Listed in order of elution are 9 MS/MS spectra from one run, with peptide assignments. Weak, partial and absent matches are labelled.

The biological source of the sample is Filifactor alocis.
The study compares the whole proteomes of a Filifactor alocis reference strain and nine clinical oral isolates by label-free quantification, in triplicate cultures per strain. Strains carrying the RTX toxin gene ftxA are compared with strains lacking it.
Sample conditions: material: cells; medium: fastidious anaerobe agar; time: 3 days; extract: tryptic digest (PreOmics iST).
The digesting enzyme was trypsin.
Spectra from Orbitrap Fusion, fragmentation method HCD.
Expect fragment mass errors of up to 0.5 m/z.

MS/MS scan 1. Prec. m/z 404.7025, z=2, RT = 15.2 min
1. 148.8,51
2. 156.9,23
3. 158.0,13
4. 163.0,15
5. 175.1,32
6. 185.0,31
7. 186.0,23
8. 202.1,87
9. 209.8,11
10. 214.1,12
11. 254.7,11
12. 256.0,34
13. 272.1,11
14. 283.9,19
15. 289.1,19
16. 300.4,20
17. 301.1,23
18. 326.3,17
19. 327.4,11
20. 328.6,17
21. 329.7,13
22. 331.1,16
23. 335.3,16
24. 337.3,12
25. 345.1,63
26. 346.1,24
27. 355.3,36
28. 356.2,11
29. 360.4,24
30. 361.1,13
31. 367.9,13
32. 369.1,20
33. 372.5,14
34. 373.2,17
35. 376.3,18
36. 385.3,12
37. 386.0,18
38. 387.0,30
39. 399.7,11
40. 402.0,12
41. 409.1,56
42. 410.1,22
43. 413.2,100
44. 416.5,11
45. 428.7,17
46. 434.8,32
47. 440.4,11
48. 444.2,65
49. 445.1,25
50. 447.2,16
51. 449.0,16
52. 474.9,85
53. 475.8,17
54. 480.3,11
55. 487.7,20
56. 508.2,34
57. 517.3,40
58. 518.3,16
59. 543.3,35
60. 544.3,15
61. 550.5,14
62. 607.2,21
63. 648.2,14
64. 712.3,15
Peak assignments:
175.1 → y1 +R
409.1 → y3 +SM[+15.9949]
508.2 → y4 +V
607.2 → y5 +V
202.1 → b2 +SN
301.1 → b3 +V
185.0 → b2-NH3
410.1 → y3 isotope
Candidates:
1) SNVVSM[+15.9949]R (confidence 85%)
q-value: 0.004; Residues whose order the peaks leave open: S1-N2, S5-M6

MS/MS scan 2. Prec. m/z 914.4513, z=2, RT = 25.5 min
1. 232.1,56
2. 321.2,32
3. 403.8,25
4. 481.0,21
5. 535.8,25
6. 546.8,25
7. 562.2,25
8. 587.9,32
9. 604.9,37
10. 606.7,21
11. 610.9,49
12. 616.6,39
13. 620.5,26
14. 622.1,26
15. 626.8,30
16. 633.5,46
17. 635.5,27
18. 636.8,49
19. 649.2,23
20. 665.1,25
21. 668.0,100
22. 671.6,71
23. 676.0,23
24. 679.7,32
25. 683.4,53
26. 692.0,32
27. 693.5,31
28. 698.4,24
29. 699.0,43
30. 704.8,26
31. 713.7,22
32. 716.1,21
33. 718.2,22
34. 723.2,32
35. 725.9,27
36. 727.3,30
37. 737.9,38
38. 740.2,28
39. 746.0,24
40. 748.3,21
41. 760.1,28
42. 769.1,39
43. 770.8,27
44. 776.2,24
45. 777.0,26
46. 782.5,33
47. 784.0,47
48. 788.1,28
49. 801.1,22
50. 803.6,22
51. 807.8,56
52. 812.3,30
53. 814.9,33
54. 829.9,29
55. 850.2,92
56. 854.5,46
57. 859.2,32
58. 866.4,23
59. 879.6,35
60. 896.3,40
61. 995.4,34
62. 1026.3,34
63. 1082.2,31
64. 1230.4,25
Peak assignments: none
Candidates: unknown

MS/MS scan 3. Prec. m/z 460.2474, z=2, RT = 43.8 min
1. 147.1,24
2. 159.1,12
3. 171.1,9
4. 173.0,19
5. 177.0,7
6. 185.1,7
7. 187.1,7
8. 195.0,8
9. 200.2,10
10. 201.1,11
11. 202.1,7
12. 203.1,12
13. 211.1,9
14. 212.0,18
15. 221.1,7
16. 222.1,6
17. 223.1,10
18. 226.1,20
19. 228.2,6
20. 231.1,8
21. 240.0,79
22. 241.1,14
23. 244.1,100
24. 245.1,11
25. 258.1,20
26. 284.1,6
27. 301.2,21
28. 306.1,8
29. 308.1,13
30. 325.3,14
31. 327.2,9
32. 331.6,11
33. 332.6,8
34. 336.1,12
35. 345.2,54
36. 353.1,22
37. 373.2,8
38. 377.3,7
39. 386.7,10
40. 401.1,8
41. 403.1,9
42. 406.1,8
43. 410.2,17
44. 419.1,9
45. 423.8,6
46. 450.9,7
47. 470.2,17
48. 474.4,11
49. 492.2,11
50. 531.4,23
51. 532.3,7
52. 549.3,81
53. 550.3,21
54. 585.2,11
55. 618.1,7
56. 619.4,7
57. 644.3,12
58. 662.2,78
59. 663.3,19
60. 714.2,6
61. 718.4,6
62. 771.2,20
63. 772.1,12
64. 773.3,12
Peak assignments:
147.1 → y1 +K
244.1 → y2 +P
345.2 → y3 +T
492.2 → y4 +F
549.3 → y5 +G
662.2 → y6 +L
258.1 → b2 +EQ
226.1 → y2-H2O
327.2 → y3-H2O
644.3 → y6-H2O
240.0 → b2-H2O
353.1 → b3-H2O
410.2 → b4-H2O
550.3 → y5 isotope
663.3 → y6 isotope
Candidates:
1) EQLGFTPK (confidence 98%)
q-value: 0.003; Residues whose order the peaks leave open: E1-Q2

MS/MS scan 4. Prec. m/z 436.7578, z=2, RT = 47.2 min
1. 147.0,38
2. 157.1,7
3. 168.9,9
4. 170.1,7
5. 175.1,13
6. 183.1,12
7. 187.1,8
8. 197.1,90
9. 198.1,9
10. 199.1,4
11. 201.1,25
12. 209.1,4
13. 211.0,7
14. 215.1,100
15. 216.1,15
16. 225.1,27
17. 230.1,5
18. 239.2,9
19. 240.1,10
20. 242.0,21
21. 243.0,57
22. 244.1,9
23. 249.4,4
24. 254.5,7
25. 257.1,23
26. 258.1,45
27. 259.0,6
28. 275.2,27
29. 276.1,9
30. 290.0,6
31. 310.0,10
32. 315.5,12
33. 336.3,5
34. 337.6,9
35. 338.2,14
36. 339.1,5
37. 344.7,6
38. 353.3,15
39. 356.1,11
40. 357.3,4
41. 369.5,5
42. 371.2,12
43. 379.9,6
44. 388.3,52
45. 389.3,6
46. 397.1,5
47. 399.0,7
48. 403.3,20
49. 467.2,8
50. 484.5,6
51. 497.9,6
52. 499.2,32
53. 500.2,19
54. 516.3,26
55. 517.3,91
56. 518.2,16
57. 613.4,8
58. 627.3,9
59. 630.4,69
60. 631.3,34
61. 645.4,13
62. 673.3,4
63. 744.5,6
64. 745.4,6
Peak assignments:
147.0 → y1 +K
275.2 → y2 +Q
388.3 → y3 +L
517.3 → y4 +E
630.4 → y5 +I
243.0 → b2 +EI
356.1 → b3 +I
257.1 → y2-H2O
258.1 → y2-NH3
371.2 → y3-NH3
613.4 → y5-NH3
225.1 → b2-H2O
338.2 → b3-H2O
467.2 → b4-H2O
215.1 → a2
389.3 → y3 isotope
518.2 → y4 isotope
631.3 → y5 isotope
Candidates:
1) EIIELQK (confidence 85%)
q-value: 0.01; Residues whose order the peaks leave open: E1-I2

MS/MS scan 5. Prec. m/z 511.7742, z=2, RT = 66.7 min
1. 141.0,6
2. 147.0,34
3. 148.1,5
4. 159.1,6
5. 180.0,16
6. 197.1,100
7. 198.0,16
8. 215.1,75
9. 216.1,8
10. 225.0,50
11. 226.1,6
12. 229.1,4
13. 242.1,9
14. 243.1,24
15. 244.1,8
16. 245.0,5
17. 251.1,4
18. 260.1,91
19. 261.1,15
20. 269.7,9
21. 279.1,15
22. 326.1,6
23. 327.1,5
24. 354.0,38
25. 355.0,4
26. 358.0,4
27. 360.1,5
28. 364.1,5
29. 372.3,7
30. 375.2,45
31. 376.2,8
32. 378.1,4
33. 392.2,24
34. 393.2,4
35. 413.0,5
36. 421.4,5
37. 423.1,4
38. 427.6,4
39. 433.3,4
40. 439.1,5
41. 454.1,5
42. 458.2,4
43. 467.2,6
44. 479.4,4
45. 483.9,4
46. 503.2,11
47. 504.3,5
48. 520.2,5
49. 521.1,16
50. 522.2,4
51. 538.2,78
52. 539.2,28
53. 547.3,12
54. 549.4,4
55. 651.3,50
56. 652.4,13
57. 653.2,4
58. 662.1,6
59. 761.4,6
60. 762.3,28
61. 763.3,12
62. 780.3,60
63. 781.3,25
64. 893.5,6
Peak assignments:
147.0 → y1 +K
260.1 → y2 +I
375.2 → y3 +D
538.2 → y4 +Y
269.7 → y4^2
651.3 → y5 +L
780.3 → y6 +E
893.5 → y7 +L
243.1 → b2 +EL
242.1 → y2-H2O
520.2 → y4-H2O
521.1 → y4-NH3
762.3 → y6-H2O
225.0 → b2-H2O
354.0 → b3-H2O
467.2 → b4-H2O
215.1 → a2
355.0 → b3-H2O isotope
376.2 → y3 isotope
522.2 → y4-NH3 isotope
539.2 → y4 isotope
652.4 → y5 isotope
781.3 → y6 isotope
Candidates:
1) ELELYDIK (confidence 98%)
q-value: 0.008; Residues whose order the peaks leave open: none

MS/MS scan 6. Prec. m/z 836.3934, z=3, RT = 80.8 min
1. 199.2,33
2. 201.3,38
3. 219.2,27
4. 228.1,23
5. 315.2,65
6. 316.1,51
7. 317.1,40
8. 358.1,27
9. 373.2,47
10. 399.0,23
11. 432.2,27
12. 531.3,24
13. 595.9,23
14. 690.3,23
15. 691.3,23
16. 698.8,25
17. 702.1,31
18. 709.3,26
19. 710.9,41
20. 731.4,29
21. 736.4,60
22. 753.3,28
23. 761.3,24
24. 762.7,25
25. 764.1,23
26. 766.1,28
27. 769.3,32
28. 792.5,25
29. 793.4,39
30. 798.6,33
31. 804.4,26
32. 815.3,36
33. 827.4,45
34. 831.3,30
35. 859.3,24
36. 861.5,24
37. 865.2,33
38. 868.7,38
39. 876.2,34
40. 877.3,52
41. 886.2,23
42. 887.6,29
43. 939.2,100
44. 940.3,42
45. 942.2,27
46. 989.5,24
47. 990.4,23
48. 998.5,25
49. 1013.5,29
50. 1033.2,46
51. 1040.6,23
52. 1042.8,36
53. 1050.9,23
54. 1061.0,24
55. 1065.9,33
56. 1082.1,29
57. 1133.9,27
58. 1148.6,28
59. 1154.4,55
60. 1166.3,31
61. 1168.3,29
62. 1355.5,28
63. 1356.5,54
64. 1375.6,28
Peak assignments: none
Candidates: not identified

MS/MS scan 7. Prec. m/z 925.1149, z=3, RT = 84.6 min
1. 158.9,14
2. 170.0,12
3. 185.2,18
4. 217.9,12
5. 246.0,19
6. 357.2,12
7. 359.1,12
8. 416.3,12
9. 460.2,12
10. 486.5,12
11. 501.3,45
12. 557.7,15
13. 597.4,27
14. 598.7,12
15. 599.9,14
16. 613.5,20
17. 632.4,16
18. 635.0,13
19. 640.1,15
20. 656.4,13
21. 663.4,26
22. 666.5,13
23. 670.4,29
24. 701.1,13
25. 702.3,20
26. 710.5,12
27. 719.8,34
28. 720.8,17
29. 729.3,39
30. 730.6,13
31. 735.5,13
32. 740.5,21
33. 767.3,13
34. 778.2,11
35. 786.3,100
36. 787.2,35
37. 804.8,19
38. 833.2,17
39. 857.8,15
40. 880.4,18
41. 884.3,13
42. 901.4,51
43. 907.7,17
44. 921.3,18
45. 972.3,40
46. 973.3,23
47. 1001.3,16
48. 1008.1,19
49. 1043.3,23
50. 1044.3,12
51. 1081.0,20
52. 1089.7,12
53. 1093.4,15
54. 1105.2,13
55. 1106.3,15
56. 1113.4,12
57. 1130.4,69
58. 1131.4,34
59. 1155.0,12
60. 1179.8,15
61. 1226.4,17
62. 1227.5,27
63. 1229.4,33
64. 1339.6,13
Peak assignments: none
Candidates: unknown

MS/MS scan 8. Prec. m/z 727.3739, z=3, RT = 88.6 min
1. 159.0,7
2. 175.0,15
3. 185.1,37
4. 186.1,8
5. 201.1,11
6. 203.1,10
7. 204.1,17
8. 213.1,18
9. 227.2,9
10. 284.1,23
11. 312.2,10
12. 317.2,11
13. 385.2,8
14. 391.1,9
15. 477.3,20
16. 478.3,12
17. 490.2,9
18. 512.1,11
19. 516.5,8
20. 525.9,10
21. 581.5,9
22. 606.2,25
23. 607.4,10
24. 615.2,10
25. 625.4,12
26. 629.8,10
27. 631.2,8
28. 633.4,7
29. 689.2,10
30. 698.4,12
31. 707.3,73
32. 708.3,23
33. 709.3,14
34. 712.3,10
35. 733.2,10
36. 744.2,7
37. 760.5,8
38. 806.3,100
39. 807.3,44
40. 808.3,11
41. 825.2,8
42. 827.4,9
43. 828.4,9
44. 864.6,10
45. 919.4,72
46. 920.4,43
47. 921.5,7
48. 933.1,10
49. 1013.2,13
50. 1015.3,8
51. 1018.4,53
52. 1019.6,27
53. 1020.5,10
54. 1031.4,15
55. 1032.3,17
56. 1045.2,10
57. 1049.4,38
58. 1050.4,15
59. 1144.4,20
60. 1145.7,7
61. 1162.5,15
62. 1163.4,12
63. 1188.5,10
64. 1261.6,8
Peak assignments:
204.1 → y2 +GK
159.0 → y3^2 +I
477.3 → y4 +C[+57.0215]
606.2 → y5 +E
707.3 → y6 +T
806.3 → y7 +V
919.4 → y8 +I
1018.4 → y9 +V
1188.5 → y11 +GI
203.1 → b2 +TT
633.4 → b6
1049.4 → b10
1162.5 → b11 +I
1261.6 → b12 +V
631.2 → b12^2
689.2 → y6-H2O
185.1 → b2-H2O
284.1 → b3-H2O
385.2 → b4-H2O
615.2 → b6-H2O
1144.4 → b11-H2O
175.0 → a2
317.2 → y3 or b6^2
607.4 → y5 isotope
708.3 → y6 isotope
807.3 → y7 isotope
920.4 → y8 isotope
1019.6 → y9 isotope
1050.4 → b10 isotope
1163.4 → b11 isotope
Candidates:
1) TTVTTETEEGIVIVTEC[+57.0215]IGK (confidence 99%)
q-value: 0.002; Residues whose order the peaks leave open: V3-E6, T7-E9, G19-K20

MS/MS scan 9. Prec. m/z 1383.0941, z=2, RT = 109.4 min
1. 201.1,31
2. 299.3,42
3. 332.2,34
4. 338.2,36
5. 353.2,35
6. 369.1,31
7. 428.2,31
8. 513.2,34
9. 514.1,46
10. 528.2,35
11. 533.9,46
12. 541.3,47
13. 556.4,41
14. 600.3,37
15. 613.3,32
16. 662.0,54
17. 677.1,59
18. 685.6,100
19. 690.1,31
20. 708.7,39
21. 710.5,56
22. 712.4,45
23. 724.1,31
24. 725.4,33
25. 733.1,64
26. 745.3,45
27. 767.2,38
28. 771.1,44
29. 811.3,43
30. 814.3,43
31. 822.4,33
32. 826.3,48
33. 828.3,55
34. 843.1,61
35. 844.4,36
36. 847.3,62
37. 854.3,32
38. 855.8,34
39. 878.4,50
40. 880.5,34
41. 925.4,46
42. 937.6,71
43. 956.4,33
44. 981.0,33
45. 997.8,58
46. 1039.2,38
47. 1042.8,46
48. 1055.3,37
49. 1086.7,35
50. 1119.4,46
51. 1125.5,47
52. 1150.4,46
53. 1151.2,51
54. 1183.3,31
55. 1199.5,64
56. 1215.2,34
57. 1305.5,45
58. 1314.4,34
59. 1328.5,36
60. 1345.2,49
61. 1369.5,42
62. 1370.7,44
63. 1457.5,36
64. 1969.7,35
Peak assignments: none
Candidates: no peptide assigned